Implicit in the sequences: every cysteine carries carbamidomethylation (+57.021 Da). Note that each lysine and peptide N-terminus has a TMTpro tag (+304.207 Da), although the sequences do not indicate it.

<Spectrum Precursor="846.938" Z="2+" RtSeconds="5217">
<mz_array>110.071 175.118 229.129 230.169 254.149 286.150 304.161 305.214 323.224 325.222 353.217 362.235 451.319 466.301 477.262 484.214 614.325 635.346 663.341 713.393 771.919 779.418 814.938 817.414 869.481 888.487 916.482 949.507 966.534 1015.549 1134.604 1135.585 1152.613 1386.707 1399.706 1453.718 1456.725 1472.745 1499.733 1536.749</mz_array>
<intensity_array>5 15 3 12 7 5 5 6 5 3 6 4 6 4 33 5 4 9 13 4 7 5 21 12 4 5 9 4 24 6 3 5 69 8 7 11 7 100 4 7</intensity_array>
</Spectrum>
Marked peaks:
| m/z | ion |
|---|---|
| 175.12 | y1 +R |
| 304.16 | y2 +E |
| 362.24 | b1 +G |
| 477.26 | b2 +D |
| 663.34 | b3 +W |
| 817.41 | b5 +PG |
| 916.48 | b6 +V |
| 1015.55 | b7 +V |
| 286.15 | y2-18 |
| 614.33 | y5-64 |
| 713.39 | y6-64 |
| 869.48 | y8-64 |
| 966.53 | y9-64 |
| 1152.61 | y10-64 |
| 635.35 | a3 |
| 888.49 | a6 |
| 814.94 | prec-64^2+ |
| 254.15 | int PGV |
| 353.22 | int PGVV |
| 466.30 | int PGVVL |
| 305.21 | cleaved tag |
What it could be:
#1 GDWPGVVLNM[Oxidation]ER [99%]
Modifications: oxidation on M10 | Formula: C68[13C]7H118N18[15N]2O22S | Calculated mass: 1691.8626 Da | Backbone bonds with an ion: 8 of 11 | Protein match: Prolyl 3-hydroxylase 1 (P3h1, Q3V1T4) | Order taken from the database: P4-G5, L8-M10

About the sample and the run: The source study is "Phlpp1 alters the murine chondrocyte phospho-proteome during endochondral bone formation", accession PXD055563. Taxon: Mus musculus. Conditions of this sample: material: chondrocytes; extract: total protein (unenriched); fraction: 03. Proteolytic enzyme: trypsin. The mass spectrometer was Orbitrap Fusion Lumos.